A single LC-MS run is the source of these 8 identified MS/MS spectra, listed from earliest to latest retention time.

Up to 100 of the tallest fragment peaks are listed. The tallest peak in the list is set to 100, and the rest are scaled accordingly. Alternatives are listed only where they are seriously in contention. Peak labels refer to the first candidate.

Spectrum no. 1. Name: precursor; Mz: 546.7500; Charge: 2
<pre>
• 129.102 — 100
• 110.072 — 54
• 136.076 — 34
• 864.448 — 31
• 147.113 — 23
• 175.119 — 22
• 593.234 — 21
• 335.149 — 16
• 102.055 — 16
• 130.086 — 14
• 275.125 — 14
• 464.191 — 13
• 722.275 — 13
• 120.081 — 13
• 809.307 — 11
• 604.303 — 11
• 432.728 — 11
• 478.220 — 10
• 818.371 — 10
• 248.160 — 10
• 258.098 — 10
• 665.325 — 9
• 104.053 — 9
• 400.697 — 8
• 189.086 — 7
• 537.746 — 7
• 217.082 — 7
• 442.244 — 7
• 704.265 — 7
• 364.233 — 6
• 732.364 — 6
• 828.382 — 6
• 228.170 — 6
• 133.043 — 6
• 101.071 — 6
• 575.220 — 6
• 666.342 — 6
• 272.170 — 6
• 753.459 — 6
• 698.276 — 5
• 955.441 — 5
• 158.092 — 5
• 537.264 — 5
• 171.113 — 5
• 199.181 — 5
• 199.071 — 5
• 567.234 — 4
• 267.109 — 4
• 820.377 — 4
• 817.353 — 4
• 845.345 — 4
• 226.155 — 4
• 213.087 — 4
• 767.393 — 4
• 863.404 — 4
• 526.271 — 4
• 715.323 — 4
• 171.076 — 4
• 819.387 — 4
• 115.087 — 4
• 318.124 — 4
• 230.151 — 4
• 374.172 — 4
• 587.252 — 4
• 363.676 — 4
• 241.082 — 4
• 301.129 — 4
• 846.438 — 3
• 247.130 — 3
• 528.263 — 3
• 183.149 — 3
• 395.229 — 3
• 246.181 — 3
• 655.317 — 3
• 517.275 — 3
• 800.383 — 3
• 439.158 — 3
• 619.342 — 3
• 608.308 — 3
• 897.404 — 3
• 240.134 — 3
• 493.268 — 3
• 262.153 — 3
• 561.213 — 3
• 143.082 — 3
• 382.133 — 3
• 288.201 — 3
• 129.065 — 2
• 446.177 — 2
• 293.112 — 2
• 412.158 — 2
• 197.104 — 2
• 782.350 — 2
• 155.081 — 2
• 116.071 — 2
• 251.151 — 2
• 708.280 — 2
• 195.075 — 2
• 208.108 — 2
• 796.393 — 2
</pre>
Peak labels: {"y1": 147.113, "y2": 248.160, "y3": 395.229, "y4": 526.271, "y5": 655.317, "y6": 818.371, "y7": 955.441, "y7++": 478.220, "b2": 275.125, "b4": 567.234, "b5": 698.276, "b6": 845.345, "y1-H2O": 129.102, "y1-NH3": 130.086, "y2-H2O": 230.151, "a2": 247.130, "p-H2O++": 537.746, "internal-HYEM": 561.213, "immonium E": 102.055, "immonium M": 104.053, "immonium H": 110.072, "immonium F": 120.081, "immonium Y": 136.076}
Sequence: HHYEMFTK (99%)
Chemical formula: C50H69N13O13S
Calculated monoisotopic mass: 1091.4859 Da
Precursor error: -0.4 ppm
Share of listed intensity explained: 45%
Probably co-isolated: IIHEDGYSEEEC(+57.02)R [z=3] - y1 175.119, y2 335.149, b3 364.233, y3 464.191, y4 593.234, b5 608.308, b6 665.325, y5 722.275, y6 809.307

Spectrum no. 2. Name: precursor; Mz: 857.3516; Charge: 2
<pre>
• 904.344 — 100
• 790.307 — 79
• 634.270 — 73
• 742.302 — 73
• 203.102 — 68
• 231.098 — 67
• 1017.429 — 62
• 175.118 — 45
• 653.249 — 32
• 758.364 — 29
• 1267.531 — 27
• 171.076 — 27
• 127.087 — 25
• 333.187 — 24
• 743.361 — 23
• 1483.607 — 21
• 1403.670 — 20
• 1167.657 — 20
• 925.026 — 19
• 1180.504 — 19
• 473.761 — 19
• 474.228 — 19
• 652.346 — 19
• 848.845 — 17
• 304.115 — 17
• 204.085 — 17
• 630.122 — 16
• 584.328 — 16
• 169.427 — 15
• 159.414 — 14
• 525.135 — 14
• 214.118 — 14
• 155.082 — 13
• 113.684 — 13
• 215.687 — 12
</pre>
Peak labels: {"y1": 175.118, "y3": 333.187, "y5": 653.249, "y6": 790.307, "y7": 904.344, "y8": 1017.429, "y9": 1180.504, "y10": 1267.531, "y10++": 634.270, "y12": 1483.607, "y12++": 742.302, "b2": 231.098, "a2": 203.102, "p-NH3++": 848.845, "internal-TDS": 304.115}
Sequence: TETDSYLNHC(+57.02)C(+57.02)GTR (99%)
Chemical formula: C67H104N22O27S2
Calculated monoisotopic mass: 1712.6883 Da
Precursor error: +0.2 ppm
Share of listed intensity explained: 67%

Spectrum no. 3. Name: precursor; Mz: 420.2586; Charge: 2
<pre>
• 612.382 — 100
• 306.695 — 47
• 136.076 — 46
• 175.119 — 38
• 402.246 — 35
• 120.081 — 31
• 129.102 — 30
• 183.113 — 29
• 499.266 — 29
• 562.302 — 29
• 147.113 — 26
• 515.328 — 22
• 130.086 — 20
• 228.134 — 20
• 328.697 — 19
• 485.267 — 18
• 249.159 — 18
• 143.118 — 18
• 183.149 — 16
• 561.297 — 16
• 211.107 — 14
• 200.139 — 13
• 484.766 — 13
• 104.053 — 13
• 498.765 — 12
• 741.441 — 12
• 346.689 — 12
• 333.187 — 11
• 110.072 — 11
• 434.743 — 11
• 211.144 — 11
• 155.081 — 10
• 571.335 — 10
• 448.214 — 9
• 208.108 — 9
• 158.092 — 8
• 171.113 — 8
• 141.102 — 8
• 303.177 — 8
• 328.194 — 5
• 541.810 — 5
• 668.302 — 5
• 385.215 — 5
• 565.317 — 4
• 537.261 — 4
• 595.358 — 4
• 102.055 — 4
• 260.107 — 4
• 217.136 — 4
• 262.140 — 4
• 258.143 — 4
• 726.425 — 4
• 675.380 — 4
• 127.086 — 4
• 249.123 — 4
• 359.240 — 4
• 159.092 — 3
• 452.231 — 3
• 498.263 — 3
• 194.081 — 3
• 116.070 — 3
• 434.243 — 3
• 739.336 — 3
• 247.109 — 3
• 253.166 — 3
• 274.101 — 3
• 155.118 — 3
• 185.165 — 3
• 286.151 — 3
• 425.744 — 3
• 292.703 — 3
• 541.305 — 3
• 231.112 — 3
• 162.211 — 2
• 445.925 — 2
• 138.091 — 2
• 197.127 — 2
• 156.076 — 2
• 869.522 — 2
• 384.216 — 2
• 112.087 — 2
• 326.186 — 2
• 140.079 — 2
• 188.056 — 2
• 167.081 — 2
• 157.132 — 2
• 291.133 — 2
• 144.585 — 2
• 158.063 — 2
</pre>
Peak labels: {"y1": 175.119, "y2": 303.177, "y3": 402.246, "y4": 515.328, "y5": 612.382, "y5++": 306.695, "y6": 726.425, "b2": 228.134, "y1-NH3": 158.092, "y2-NH3": 286.151, "y3-NH3": 385.215, "y5-NH3": 595.358, "b2-NH3": 211.107, "a2": 200.139, "immonium R-NH3": 112.087}
Sequence: LNPLVQR (99%)
Chemical formula: C37H66N12O10
Calculated monoisotopic mass: 838.5025 Da
Precursor error: +0.2 ppm
Share of listed intensity explained: 33%

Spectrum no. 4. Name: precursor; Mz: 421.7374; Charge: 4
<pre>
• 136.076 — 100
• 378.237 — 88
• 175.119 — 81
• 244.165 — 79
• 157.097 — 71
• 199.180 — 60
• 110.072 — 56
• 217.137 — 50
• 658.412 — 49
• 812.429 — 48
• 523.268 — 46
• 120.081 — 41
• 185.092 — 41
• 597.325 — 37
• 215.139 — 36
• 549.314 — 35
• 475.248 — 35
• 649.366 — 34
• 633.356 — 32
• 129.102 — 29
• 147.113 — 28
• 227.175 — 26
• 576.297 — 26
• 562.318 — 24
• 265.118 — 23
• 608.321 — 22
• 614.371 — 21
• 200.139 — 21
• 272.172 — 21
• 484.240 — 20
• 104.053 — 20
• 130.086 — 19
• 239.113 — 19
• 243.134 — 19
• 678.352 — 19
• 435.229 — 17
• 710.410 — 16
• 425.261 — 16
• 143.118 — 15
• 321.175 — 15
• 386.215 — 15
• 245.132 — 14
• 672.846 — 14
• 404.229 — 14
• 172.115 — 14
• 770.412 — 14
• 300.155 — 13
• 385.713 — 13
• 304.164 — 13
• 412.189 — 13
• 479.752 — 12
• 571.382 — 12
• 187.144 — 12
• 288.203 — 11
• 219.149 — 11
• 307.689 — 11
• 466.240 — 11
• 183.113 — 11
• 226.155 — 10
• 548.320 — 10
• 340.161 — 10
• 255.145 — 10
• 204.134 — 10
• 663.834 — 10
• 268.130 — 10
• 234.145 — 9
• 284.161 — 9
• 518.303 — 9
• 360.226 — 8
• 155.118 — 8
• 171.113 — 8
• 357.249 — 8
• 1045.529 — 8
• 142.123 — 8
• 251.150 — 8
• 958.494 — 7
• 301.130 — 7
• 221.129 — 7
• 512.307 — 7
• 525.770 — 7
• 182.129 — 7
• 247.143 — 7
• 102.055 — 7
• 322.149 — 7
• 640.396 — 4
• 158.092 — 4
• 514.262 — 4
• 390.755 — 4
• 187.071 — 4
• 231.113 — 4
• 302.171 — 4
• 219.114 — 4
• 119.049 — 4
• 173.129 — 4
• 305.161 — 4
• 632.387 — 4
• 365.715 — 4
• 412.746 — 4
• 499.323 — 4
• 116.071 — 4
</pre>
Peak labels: {"y1": 175.119, "y2": 288.203, "y3": 425.261, "y4": 562.318, "y5": 633.356, "y6": 770.412, "y6++": 385.713, "y8": 958.494, "y8++": 479.752, "y9": 1045.529, "y9++": 523.268, "y11++": 608.321, "y12++": 672.846, "b2": 227.175, "y1-NH3": 158.092, "y9-H2O++": 514.262, "y12-H2O++": 663.834, "a2": 199.180, "internal-LEG": 300.155, "immonium E": 102.055, "immonium H": 110.072}
Sequence: LLLEGISSTHAHHLR (99%)
Chemical formula: C74H122N24O21
Calculated monoisotopic mass: 1682.9216 Da
Precursor error: -0.7 ppm
Share of listed intensity explained: 24%

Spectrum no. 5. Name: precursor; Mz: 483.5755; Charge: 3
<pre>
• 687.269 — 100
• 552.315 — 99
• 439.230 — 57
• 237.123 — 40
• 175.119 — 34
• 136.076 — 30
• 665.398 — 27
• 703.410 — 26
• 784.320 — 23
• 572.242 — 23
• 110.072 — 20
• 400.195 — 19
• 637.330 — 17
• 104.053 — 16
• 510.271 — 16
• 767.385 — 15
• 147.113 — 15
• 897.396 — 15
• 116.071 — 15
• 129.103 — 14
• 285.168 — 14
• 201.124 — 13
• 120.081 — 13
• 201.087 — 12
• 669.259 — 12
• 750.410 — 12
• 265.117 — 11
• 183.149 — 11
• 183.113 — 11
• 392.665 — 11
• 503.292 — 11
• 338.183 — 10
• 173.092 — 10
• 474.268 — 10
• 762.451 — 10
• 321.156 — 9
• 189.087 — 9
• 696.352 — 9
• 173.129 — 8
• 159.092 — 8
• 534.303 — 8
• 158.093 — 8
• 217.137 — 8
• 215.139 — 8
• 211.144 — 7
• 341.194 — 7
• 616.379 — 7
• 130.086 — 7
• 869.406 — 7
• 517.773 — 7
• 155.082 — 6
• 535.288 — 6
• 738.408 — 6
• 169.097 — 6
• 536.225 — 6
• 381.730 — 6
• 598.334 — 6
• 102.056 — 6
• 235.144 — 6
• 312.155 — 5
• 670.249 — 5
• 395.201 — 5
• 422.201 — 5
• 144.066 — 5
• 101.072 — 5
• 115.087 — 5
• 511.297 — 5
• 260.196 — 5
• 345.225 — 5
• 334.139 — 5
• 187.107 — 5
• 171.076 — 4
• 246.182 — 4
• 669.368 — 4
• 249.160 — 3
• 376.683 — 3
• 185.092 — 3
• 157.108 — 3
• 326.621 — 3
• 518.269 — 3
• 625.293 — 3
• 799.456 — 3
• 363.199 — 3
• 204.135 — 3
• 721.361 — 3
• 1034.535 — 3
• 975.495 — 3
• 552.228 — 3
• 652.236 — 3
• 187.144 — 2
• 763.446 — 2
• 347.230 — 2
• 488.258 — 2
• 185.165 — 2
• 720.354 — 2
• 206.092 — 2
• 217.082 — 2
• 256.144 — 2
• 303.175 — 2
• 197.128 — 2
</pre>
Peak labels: {"y1": 147.113, "y2": 204.135, "y3": 341.194, "y5": 511.297, "y6": 598.334, "y7": 669.368, "y10": 1034.535, "y10++": 517.773, "b5++": 334.139, "y1-H2O": 129.103, "y1-NH3": 130.086, "y2-NH3": 187.107, "immonium M": 104.053, "immonium H": 110.072, "immonium W": 159.092}
Sequence: MPWHDIASAVHGK (90%)
Chemical formula: C65H97N19O17S
Calculated monoisotopic mass: 1447.7031 Da
Precursor error: +1.1 ppm
Share of listed intensity explained: 11%

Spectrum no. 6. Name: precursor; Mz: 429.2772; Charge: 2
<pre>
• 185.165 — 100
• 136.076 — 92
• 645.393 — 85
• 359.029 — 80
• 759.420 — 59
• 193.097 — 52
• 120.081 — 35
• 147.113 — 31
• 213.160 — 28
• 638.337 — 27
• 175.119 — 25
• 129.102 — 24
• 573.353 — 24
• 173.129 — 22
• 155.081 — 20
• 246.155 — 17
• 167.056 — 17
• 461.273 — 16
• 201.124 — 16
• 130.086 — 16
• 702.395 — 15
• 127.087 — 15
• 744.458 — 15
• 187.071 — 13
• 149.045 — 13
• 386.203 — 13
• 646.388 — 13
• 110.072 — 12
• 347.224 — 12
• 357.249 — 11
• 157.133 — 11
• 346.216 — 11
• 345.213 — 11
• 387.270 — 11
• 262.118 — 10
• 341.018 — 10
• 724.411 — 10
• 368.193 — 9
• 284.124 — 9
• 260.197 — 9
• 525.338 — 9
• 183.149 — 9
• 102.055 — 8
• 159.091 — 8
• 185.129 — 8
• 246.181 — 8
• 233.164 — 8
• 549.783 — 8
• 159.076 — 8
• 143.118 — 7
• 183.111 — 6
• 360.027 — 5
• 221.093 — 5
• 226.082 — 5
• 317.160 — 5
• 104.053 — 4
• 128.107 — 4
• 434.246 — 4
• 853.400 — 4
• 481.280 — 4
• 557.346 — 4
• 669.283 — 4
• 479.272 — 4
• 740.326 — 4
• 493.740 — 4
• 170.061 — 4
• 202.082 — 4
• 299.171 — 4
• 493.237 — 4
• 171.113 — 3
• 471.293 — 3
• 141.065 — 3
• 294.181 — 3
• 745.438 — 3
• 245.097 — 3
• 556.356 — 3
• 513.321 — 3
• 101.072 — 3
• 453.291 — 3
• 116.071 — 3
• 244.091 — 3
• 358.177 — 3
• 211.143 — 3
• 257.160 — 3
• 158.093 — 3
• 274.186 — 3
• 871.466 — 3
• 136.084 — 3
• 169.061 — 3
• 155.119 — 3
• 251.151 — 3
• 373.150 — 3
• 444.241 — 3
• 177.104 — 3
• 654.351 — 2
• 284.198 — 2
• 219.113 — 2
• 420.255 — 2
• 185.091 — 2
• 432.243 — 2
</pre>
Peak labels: {"y1": 147.113, "y2": 260.197, "y4": 461.273, "y6": 645.393, "y7": 744.458, "b2": 213.160, "b3": 284.198, "y1-H2O": 129.102, "y1-NH3": 130.086, "y4-NH3": 444.241, "a2": 185.165, "internal-ALN": 299.171, "internal-ALNS": 386.203}
Sequence: LVALNSLK (99%)
Chemical formula: C39H72N10O11
Calculated monoisotopic mass: 856.5382 Da
Precursor error: +1.9 ppm
Share of listed intensity explained: 27%

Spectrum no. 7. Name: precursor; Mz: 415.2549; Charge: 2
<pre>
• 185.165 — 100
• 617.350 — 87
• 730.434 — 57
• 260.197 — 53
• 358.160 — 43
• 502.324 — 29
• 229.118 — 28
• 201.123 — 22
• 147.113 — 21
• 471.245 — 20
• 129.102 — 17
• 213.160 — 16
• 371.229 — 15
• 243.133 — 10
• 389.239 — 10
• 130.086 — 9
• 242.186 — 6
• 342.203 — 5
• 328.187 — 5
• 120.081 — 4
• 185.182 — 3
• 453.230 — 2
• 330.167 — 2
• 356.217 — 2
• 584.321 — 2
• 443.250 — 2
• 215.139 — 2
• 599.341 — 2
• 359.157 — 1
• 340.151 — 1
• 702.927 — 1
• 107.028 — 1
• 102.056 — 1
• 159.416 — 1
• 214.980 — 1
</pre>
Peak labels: {"y1": 147.113, "y2": 260.197, "y3": 389.239, "y4": 502.324, "y5": 617.350, "y6": 730.434, "b2": 213.160, "b3": 328.187, "y1-H2O": 129.102, "y1-NH3": 130.086, "y2-H2O": 242.186, "y3-H2O": 371.229, "y5-H2O": 599.341, "a2": 185.165, "internal-LD-CO": 201.123, "internal-LE-CO": 215.139, "internal-LD": 229.118, "internal-LE": 243.133, "internal-DLE-H2O": 340.151, "internal-LDL": 342.203, "internal-LEL": 356.217, "internal-DLE": 358.160, "internal-LDLE": 471.245, "immonium E": 102.056}
Sequence: VLDLELK (99%)
Chemical formula: C38H68N8O12
Calculated monoisotopic mass: 828.4957 Da
Precursor error: -0.5 ppm
Share of listed intensity explained: 96%

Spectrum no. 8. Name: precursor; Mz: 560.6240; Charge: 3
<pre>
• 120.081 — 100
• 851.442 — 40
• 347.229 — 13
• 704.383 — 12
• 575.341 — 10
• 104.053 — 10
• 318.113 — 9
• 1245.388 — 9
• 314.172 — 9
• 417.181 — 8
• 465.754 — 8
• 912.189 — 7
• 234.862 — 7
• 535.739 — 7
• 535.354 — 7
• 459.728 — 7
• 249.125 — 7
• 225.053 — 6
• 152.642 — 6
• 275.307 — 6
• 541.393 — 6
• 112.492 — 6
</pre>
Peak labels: {"y3": 347.229, "y5": 575.341, "y6": 704.383, "y7": 851.442, "b3": 318.113, "b4": 417.181, "internal-IEA": 314.172, "immonium M": 104.053, "immonium F": 120.081}
Sequence: ADMVIEAVFEDLSLK (90%)
Chemical formula: C75H122N16O25S
Calculated monoisotopic mass: 1678.8488 Da
Precursor error: +0.8 ppm
Share of listed intensity explained: 70%

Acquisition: Species of origin: Homo sapiens. Sample conditions: material: tumor tissue; clinical group: papillary craniopharyngioma. enzyme=trypsin. Measured on Q Exactive Plus (HCD).